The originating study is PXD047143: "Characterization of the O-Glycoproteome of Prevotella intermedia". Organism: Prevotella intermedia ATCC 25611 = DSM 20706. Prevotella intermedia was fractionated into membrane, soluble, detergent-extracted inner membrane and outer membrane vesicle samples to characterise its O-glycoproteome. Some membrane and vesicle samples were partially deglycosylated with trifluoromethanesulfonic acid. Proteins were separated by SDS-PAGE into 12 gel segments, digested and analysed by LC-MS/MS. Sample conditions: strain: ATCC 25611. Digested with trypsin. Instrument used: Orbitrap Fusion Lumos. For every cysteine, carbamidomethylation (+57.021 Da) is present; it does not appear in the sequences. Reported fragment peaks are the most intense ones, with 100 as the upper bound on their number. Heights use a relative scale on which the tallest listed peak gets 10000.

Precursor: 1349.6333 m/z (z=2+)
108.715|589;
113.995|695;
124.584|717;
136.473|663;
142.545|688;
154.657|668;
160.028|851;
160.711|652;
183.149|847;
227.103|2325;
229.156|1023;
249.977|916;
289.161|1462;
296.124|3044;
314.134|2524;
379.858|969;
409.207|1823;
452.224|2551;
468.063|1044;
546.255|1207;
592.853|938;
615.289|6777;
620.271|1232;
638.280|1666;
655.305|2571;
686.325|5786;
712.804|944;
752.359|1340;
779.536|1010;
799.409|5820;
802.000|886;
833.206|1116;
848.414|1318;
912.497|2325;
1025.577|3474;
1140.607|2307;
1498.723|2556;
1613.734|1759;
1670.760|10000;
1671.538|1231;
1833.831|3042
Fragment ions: y2 289.161, y3 452.224, y4 615.289, y5 686.325, y6 799.409, y7 912.497, y8 1025.577, y9 1140.607, y12 1498.723, y13 1613.734, y14 1670.760, y15 1833.831, b2 227.103, b3 314.134, b6 655.305, b7 752.359, b3-H2O 296.124, b4-H2O 409.207, b6-NH3 638.280, b8-NH3 848.414, internal PLYGD 546.255
Possible identities:
* [Delta:H(2)C(2)]-EASINNPLYGDENDDIILAYYNR (highly likely, 90%)
Modified residues: an acetaldehyde adduct on the N-terminus | Calculated mass: 2697.2558 Da | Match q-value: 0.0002 | Neutral mass: 2697.252 Da | Residues the ladder does not order: E1-A2, I4-N6, E12-D14, N22-R23